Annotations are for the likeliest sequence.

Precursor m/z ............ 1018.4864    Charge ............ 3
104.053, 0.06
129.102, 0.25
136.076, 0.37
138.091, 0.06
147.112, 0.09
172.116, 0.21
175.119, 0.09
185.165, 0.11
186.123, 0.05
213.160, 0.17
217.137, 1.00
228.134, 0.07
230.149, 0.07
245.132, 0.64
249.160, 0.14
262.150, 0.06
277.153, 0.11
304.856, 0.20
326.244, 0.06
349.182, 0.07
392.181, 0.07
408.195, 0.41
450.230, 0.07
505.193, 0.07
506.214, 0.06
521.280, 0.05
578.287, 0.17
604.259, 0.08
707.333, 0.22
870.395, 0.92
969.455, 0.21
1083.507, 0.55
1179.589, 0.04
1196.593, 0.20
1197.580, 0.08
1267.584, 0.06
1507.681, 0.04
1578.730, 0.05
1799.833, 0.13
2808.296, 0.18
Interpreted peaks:
175.119	y1
262.150	y2
349.182	y3
450.230	y4
578.287	y5
707.333	y6
870.395	y7
969.455	y8
1083.507	y9
1196.593	y10
1799.833	y15
245.132	b2
408.195	b3
521.280	b4
217.137	a2
185.165	int(VL-28)
213.160	int(VL)
228.134	int(LN)
230.149	int(TK)
249.160	int(IY-28)
277.153	int(IY)
392.181	int(YLD)
505.193	int(PYDE)
604.259	int(PYDEV)
104.053	Imm-M
136.076	Imm-Y
Suggested sequence: MIYLDNSSTTKPYDEVLNVYEQTSSR
Conf.: near certain
Modified residues: none; Chemical formula: C132H205N33O48S; Mass error: +1.3 ppm; Cleavages seen: 14 of 25; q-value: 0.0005; Taxon: Bacillus subtilis; Measured neutral mass: 3052.437 Da

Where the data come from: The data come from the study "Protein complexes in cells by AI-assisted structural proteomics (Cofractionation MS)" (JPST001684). The sample was prepared from Bacillus subtilis subsp. subtilis str. 168. Sample details: strain: 168. Cleavage enzyme: trypsin. Instrument: Q Exactive.